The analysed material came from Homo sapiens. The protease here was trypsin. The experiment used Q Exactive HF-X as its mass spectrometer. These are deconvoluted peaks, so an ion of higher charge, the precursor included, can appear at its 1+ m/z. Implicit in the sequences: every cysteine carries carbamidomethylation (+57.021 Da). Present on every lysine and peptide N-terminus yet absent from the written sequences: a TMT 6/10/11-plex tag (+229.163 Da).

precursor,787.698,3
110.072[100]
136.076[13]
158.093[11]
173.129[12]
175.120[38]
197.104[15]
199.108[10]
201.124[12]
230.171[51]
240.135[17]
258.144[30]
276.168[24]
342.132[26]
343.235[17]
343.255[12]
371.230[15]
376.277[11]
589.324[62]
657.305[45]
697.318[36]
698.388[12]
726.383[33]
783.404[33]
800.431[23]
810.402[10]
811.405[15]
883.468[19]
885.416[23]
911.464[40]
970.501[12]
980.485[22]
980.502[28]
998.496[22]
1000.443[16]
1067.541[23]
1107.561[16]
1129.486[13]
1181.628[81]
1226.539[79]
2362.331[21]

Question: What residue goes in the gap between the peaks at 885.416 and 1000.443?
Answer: Gap of 115.027 observed, consistent with residue mass 115.027 for aspartate (D).

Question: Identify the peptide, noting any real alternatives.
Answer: LMDHGQSHPEDIDMYSTR
Confidence: 99%

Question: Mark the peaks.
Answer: imm(H) 110.07, y10 1226.54, b3 589.32, tag ion 230.17, y5 657.31, b6 911.46, y1 175.12, b5 783.40, b4 726.38, int. PED 342.13, y2 276.17, y7 885.42, b7 998.50, b7-H2O 980.49, a6 883.47, y8 1000.44, imm(Y) 136.08, y9 1129.49, a4 698.39, a7 970.50, b1 343.26, y1-NH3 158.09

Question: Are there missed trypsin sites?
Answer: Count: 0.

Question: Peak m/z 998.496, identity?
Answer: m/z 998.496 is assigned as b7, that is, the first 7 residues (LMDHGQS), charge 1+.

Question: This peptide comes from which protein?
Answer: MICOS complex subunit MIC27 (APOOL, Q6UXV4), residues 250 to 267.